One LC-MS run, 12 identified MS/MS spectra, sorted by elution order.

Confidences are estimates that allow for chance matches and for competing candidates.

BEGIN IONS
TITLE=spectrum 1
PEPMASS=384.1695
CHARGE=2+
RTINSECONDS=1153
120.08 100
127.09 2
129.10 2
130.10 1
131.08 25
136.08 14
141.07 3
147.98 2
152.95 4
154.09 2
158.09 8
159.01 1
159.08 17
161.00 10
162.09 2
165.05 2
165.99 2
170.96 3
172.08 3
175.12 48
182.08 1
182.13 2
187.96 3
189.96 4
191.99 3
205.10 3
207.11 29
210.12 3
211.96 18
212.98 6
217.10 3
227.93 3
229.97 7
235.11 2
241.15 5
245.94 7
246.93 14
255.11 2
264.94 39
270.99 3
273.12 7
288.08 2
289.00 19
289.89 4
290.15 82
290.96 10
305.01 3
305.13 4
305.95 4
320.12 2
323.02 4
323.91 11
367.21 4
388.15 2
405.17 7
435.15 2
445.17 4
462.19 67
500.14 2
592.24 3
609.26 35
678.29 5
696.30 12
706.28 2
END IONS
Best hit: ASFGDDR
Est. probability: 99%
Alternative assignments: nothing close
Molecular formula: C31H46N10O13
From protein: Propionyl-CoA carboxylase alpha chain, mitochondrial (PTSG_01139, F2U0X4)
Position in protein: 230-236
Organism: Salpingoeca rosetta
Fragment ions: 120.08: immonium F, 131.08: a2, 141.07: b2-H2O, 158.09: y1-NH3, 159.08: b2, 175.12: y1, 205.10: internal FG, 207.11: internal SF-CO, 217.10: internal SF-H2O, 235.11: internal SF, 273.12: y2-NH3, 288.08: internal GDD, 290.15: y2, 305.13: y5++, 320.12: internal FGD, 388.15: y3-NH3, 405.17: y3, 435.15: internal FGDD, 445.17: y4-NH3, 462.19: y4, 592.24: y5-NH3, 609.26: y5, 678.29: y6-H2O, 696.30: y6

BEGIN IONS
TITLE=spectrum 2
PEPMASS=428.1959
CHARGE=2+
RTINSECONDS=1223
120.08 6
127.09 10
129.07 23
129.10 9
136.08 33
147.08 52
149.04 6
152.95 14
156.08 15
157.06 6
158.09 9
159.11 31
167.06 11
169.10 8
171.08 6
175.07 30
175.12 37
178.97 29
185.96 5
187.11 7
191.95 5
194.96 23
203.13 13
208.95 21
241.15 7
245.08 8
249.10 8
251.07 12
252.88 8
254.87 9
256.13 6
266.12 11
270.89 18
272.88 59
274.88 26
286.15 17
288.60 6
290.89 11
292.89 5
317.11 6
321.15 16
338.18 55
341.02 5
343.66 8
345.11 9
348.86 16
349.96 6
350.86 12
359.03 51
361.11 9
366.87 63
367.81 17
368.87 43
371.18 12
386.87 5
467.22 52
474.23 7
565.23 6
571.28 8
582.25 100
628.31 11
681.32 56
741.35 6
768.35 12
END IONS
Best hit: SSVDEYR
Est. probability: 99%
Alternative assignments: nothing close
Molecular formula: C35H54N10O15
From protein: DNA gyrase subunit A (gyrA, A0A918UL04)
Position in protein: 729-735
Organism: Echinicola pacifica
Fragment ions: 136.08: immonium Y, 147.08: a2, 157.06: b2-H2O, 158.09: y1-NH3, 175.07: b2, 175.12: y1, 256.13: b3-H2O, 321.15: y2-NH3, 338.18: y2, 467.22: y3, 565.23: y4-NH3, 582.25: y4, 681.32: y5, 768.35: y6

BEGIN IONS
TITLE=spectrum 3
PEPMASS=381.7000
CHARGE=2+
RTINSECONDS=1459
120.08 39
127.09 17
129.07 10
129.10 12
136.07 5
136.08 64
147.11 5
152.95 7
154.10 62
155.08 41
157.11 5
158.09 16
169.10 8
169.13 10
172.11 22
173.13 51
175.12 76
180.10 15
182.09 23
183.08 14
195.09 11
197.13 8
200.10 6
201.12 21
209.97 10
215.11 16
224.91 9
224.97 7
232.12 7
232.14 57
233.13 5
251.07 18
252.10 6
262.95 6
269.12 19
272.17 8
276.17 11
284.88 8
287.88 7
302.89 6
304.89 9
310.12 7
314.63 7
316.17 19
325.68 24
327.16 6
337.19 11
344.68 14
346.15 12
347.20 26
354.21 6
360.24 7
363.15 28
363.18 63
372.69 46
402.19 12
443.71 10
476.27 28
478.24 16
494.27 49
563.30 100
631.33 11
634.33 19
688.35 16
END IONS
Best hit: QASLMGR
Est. probability: 99%
Alternative assignments: nothing close
Molecular formula: C30H55N11O10S
From protein: 3-methyl-2-oxobutanoate dehydrogenase (2-methylpropanoyl-transferring) (GCM10007049_32860, A0A918QAA8)
Position in protein: 33-39
Organism: Echinicola pacifica
Fragment ions: 157.11: y1-H2O, 158.09: y1-NH3, 172.11: a2, 175.12: y1, 182.09: b2-H2O, 183.08: b2-NH3, 200.10: b2, 215.11: y2-NH3, 232.14: y2, 269.12: b3-H2O, 346.15: y3-NH3, 363.18: y3, 372.69: precursor-H2O++, 476.27: y4, 563.30: y5, 634.33: y6

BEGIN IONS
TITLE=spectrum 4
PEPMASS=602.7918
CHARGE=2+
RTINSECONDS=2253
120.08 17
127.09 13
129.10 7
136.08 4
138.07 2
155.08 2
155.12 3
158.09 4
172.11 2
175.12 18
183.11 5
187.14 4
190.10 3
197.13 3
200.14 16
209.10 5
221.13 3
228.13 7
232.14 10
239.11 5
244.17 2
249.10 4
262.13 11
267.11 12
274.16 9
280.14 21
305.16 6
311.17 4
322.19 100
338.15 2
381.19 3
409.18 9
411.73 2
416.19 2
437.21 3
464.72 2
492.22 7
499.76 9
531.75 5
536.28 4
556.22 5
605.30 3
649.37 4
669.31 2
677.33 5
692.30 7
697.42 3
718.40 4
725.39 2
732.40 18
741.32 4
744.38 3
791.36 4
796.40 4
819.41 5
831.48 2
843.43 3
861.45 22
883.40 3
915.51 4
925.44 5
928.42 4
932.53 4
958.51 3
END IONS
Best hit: AAHEM(ox)IVDFR
Est. probability: 99%
Alternative assignments: nothing close
Molecular formula: C52H81N15O16S
From protein: Glycine dehydrogenase (decarboxylating) (gcvP, A0A918PVK1)
Position in protein: 812-821
Organism: Echinicola pacifica
Fragment ions: 120.08: immonium F, 158.09: y1-NH3, 175.12: y1, 209.10: internal AH, 239.11: internal HE-CO, 249.10: internal HE-H2O, 262.13: b3-H2O, 267.11: internal HE, 280.14: b3, 305.16: y2-NH3, 322.19: y2, 338.15: internal AHE, 381.19: a4, 409.18: b4, 437.21: y3, 492.22: b5-CH4SO, 499.76: y8-CH4SO++, 531.75: y8++, 536.28: y4, 556.22: b5, 605.30: b6-CH4SO, 649.37: y5, 669.31: b6, 732.40: y6-CH4SO, 796.40: y6, 819.41: b8-CH4SO, 861.45: y7-CH4SO, 883.40: b8, 925.44: y7

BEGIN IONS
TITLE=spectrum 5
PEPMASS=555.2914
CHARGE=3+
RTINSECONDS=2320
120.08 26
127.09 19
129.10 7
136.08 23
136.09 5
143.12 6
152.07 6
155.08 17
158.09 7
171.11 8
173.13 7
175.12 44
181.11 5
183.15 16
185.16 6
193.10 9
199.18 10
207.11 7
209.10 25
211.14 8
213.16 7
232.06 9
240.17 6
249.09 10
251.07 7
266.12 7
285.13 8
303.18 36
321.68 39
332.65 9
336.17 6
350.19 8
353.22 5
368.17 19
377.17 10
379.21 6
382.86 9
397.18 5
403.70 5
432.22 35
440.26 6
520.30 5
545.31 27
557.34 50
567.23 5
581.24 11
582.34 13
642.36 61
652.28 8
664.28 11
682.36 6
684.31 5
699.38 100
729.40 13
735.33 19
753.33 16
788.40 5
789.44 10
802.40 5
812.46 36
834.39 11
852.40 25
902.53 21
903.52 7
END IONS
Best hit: APHQM(ox)ATVIGPIEQR
Est. probability: 98%
Alternative assignments: nothing close
Molecular formula: C71H118N22O22S
From protein: Hemin-degrading factor (hmuS, A0A918UK87)
Position in protein: 96-110
Organism: Echinicola pacifica
Fragment ions: 127.09: internal GP-CO, 143.12: internal IG-CO, 155.08: internal GP, 158.09: y1-NH3, 171.11: internal IG, 175.12: y1, 183.15: internal PI-CO, 185.16: internal VI-CO, 211.14: internal PI, 213.16: internal VI, 266.12: internal HQ, 303.18: y2, 321.68: y5++, 350.19: y6++, 368.17: b7-H2O++, 377.17: b7++, 432.22: y3, 545.31: y4, 581.24: b5, 642.36: y5, 699.38: y6, 735.33: b7-H2O, 753.33: b7, 788.40: y14-NH3++, 812.46: y7, 834.39: b8-H2O, 852.40: b8

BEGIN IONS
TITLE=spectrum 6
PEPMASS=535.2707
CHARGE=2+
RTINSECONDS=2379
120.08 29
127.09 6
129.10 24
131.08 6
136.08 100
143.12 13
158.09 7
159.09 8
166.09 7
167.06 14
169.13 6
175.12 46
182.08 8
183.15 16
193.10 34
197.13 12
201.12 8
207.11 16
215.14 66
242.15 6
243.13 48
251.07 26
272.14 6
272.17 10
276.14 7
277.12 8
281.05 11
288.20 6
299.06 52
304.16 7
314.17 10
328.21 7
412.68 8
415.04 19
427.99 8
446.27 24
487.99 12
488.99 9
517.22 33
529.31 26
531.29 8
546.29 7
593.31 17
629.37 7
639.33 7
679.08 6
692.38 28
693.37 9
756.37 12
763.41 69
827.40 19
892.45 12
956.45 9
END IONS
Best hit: LEAYM(ox)SAIR
Est. probability: 99%
Alternative assignments: nothing close
Molecular formula: C46H76N12O15S
From protein: Sensory/regulatory protein RpfC (GCM10007049_05780, A0A918UKG0)
Position in protein: 211-219
Organism: Echinicola pacifica
Fragment ions: 136.08: immonium Y, 158.09: y1-NH3, 175.12: y1, 215.14: a2, 243.13: b2, 288.20: y2, 314.17: b3, 446.27: y4, 529.31: y5-CH4SO, 593.31: y5, 692.38: y6-CH4SO, 756.37: y6, 763.41: y7-CH4SO, 827.40: y7, 892.45: y8-CH4SO, 956.45: y8

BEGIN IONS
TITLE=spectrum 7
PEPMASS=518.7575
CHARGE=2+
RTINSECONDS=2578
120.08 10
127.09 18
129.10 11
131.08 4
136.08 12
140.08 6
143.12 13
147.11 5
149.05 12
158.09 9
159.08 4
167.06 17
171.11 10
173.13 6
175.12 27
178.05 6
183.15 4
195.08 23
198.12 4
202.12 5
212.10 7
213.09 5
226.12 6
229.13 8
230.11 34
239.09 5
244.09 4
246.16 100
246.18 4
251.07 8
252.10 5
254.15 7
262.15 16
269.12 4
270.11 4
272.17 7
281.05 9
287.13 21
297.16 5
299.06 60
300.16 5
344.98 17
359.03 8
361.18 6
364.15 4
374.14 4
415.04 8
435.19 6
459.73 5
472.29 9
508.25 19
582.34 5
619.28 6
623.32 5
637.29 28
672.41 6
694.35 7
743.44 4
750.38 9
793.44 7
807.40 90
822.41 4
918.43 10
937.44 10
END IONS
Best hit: TQGIEFDAR
Est. probability: 99%
Alternative assignments: nothing close
Molecular formula: C44H69N13O16
From protein: Ferrichrome-iron receptor (GCM10007049_27040, A0A918UTK6)
Position in protein: 634-642
Organism: Echinicola pacifica
Fragment ions: 120.08: immonium F, 143.12: internal GI-CO, 158.09: y1-NH3, 171.11: internal GI, 175.12: y1, 202.12: a2, 212.10: b2-H2O, 213.09: b2-NH3, 229.13: y2-NH3, 230.11: b2, 246.16: y2, 269.12: b3-H2O, 270.11: b3-NH3, 287.13: b3, 300.16: internal GIE, 361.18: y3, 508.25: y4, 619.28: y5-H2O, 637.29: y5, 750.38: y6, 807.40: y7, 918.43: y8-NH3

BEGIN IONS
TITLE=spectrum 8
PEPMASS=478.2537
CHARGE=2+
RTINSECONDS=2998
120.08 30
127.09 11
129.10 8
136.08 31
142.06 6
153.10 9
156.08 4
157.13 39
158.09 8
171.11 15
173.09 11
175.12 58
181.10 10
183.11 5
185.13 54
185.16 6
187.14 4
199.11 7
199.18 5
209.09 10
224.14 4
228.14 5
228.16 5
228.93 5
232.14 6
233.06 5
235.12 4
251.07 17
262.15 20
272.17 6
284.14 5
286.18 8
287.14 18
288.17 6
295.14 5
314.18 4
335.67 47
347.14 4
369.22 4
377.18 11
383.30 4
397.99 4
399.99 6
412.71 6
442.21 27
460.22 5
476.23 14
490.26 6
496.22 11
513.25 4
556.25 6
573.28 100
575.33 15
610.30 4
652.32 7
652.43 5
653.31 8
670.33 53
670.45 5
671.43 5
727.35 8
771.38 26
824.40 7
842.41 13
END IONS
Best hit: IATPPWDR
Est. probability: 99%
Alternative assignments: nothing close
Molecular formula: C44H66N12O12
Fragment ions: 157.13: a2, 158.09: y1-NH3, 171.11: internal TP-CO, 173.09: internal AT, 175.12: y1, 181.10: internal TP-H2O, 185.13: b2, 199.11: internal TP, 284.14: internal PW, 286.18: b3, 287.14: y4++, 335.67: y5++, 412.71: y7-H2O++, 476.23: y3, 496.22: internal PPWD, 556.25: y4-NH3, 573.28: y4, 652.32: y5-H2O, 653.31: y5-NH3, 670.33: y5, 771.38: y6, 824.40: y7-H2O, 842.41: y7

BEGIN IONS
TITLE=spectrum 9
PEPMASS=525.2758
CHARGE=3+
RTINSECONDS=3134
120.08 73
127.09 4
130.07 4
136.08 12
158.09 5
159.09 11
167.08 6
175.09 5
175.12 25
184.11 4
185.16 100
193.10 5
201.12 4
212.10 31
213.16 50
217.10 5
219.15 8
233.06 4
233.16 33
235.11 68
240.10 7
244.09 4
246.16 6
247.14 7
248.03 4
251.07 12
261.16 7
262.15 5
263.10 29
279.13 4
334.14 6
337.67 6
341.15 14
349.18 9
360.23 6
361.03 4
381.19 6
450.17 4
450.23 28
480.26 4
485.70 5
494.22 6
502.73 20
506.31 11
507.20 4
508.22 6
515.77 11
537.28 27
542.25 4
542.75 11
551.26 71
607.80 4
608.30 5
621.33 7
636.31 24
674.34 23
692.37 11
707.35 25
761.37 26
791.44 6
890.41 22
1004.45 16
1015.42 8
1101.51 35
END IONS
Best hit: LVFLPNESHGYAAR
Est. probability: 99%
Alternative assignments: nothing close
Molecular formula: C72H108N20O20
From protein: Peptidase S9 prolyl oligopeptidase catalytic domain-containing protein (GCM10007049_09530, A0A918PRW3)
Position in protein: 775-788
Organism: Echinicola pacifica
Fragment ions: 120.08: immonium F, 136.08: immonium Y, 158.09: y1-NH3, 175.12: y1, 184.11: internal PN-CO, 185.16: a2, 212.10: internal PN, 213.16: b2, 219.15: internal VF-CO, 233.16: internal FL-CO, 235.11: internal YA, 244.09: internal NE, 246.16: y2, 247.14: internal VF, 261.16: internal FL, 337.67: y6++, 341.15: internal PNE, 360.23: b3, 381.19: y7++, 480.26: y4, 494.22: y9-NH3++, 502.73: y9++, 537.28: y5, 542.25: y10-H2O++, 542.75: y10-NH3++, 551.26: y10++, 607.80: y11++, 608.30: y11++ isotope, 674.34: y6, 761.37: y7, 890.41: y8, 1004.45: y9, 1101.51: y10

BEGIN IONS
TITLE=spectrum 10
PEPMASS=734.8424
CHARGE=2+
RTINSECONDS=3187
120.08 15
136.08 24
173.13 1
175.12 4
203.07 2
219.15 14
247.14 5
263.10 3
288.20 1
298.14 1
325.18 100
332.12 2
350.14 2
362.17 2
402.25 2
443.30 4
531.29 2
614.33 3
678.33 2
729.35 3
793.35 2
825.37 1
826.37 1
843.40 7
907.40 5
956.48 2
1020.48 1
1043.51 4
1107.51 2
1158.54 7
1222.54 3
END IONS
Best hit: VFDSLNDM(ox)ENLR
Est. probability: 99%
Alternative assignments: nothing close
Molecular formula: C61H97N17O23S
From protein: Pyruvate carboxylase (PTSG_12562, F2UEH3)
Position in protein: 630-641
Organism: Salpingoeca rosetta
Fragment ions: 120.08: immonium F, 175.12: y1, 219.15: a2, 247.14: b2, 288.20: y2, 332.12: internal FDS-H2O, 350.14: internal FDS, 362.17: b3, 402.25: y3, 531.29: y4, 614.33: y5-CH4SO, 678.33: y5, 729.35: y6-CH4SO, 793.35: y6, 843.40: y7-CH4SO, 907.40: y7, 956.48: y8-CH4SO, 1020.48: y8, 1043.51: y9-CH4SO, 1107.51: y9, 1158.54: y10-CH4SO, 1222.54: y10

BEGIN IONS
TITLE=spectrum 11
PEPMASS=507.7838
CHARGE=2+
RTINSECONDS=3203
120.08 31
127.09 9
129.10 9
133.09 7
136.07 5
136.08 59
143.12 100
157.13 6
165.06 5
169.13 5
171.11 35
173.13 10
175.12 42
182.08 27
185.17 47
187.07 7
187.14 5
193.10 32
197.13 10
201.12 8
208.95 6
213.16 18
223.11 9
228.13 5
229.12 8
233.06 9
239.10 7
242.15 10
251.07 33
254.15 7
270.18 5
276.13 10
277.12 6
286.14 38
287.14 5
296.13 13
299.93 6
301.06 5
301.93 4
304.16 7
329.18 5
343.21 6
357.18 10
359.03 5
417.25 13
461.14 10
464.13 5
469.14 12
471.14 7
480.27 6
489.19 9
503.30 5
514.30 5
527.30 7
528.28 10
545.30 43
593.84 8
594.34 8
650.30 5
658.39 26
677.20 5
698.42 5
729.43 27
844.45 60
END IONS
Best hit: GLDAIQLER
Est. probability: 99%
Alternative assignments: nothing close
Molecular formula: C43H75N13O15
From protein: Superfamily I DNA and/or RNA helicase (GCM10007049_38230, A0A918QBT9)
Position in protein: 393-401
Organism: Echinicola pacifica
Fragment ions: 143.12: a2, 171.11: b2, 175.12: y1, 187.07: internal DA, 201.12: internal LD-CO, 229.12: internal LD, 242.15: internal IQ, 286.14: b3, 287.14: y2-NH3, 304.16: y2, 329.18: a4, 357.18: b4, 417.25: y3, 527.30: y4-H2O, 528.28: y4-NH3, 545.30: y4, 658.39: y5, 729.43: y6, 844.45: y7

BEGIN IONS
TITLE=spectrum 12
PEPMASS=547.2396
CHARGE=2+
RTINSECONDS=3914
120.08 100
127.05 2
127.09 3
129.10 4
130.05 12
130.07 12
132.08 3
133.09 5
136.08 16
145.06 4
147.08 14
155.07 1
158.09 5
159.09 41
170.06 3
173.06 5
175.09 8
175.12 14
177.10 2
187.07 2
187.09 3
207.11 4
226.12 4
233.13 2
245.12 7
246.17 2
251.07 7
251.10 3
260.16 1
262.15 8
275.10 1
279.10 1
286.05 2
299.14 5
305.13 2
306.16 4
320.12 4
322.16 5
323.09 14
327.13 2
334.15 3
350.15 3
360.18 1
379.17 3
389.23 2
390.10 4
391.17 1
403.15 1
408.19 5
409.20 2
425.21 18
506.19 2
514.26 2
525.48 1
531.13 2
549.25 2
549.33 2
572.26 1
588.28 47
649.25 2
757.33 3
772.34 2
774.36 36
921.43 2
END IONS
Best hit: DGFWYYSR
Est. probability: 99%
Alternative assignments: nothing close
Molecular formula: C53H64N12O14
From protein: Proline-specific endopeptidase (ptrB, A0A918PYF7)
Position in protein: 83-90
Organism: Echinicola pacifica
Fragment ions: 120.08: immonium F, 136.08: immonium Y, 145.06: a2, 158.09: y1-NH3, 159.09: immonium W, 173.06: b2, 175.12: y1, 245.12: y2-NH3, 251.10: internal YS, 262.15: y2, 299.14: internal YY-CO, 306.16: internal FW-CO, 320.12: b3, 322.16: internal WY-CO, 327.13: internal YY, 334.15: internal FW, 350.15: internal WY, 379.17: y5-NH3++, 391.17: internal GFW, 408.19: y3-NH3, 425.21: y3, 588.28: y4, 757.33: y5-NH3, 774.36: y5, 921.43: y6

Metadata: Protease for the digest: trypsin.